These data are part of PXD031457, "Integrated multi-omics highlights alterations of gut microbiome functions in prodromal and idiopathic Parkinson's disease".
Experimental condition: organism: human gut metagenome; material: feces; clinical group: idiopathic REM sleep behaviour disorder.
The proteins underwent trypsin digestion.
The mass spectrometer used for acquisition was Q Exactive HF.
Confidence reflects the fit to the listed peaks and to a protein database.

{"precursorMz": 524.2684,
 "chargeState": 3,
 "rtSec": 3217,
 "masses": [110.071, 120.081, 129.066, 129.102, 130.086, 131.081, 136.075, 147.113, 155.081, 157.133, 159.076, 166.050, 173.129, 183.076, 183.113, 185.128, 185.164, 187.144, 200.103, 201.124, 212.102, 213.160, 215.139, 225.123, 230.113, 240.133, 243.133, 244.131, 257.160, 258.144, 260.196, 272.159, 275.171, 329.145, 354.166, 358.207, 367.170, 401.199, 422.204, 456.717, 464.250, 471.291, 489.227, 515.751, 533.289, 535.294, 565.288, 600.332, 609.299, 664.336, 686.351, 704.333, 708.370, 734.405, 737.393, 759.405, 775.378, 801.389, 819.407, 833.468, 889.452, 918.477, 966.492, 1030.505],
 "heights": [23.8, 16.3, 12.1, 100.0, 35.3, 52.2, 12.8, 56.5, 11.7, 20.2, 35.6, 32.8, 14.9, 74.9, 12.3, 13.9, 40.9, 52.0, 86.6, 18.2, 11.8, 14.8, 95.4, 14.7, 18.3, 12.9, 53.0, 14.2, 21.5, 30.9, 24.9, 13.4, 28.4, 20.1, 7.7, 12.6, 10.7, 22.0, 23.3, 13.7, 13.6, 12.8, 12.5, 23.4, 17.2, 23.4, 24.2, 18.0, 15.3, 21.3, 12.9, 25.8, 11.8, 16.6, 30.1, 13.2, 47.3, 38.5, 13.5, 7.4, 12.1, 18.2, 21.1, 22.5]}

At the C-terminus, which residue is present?
Residue: lysine (K).

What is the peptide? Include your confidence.
AQELVTQHEIM[+15.9949]QK (almost certain)

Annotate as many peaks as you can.
y1-18 129.102 | b2 200.103 | b2-17 183.076 | y1 147.113 | y6 801.389 | y1-17 130.086 | y2-17 258.144 | y6-64 737.393 | y2 275.171 | b12-17^2 704.333 | y9^2 565.288 | immonium H 110.071 | y8^2 515.751 | y4 535.294 | y3 422.204 | y8 1030.505 | y6^2 401.199 | y2-18 257.160 | y5 664.336 | y8-64 966.492 | b3 329.145 | y5-64 600.332 | y9-64^2 533.289 | y7-17^2 456.717 | y11^2 686.351 | y4-64 471.291 | y3-64 358.207 | b8-18 889.452 | internal TQH 367.170

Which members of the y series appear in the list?
y1, y2, y3, y4, y5, y6, y8, y9 and y11.

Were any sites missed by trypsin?
None present.

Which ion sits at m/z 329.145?
m/z 329.145 is assigned as b3, that is, the first 3 residues (AQE), charge 1+.